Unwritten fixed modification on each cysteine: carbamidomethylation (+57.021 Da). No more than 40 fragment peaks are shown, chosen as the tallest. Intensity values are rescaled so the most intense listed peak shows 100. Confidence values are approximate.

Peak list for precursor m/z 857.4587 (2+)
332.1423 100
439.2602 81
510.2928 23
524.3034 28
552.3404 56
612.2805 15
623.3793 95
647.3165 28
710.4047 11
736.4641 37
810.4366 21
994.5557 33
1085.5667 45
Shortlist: {"ALPLEVISNGFQISPE": "very likely, 90%"}
Molecular formula: C78H124N18O25
Monoisotopic mass: 1712.8985 Da
Matched intensity: 61%
Cleavages seen: 5 of 15
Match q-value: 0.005
Neutral mass: 1712.903 Da
Residues whose order the peaks leave open: A1-E5, S8-G10, F11-I13, S14-E16
Marked peaks: y3+ (332.14), b6+ (623.38), int. PLEVI (552.34), b7+ (736.46), b10+ (994.56), b5+ (524.30)

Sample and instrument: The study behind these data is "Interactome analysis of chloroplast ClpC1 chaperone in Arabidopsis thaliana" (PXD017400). The sample derives from Arabidopsis thaliana. Recorded for this sample: material: rosette leaf, StrepTactin affinity eluate. The digestion used trypsin. Instrument = Q Exactive.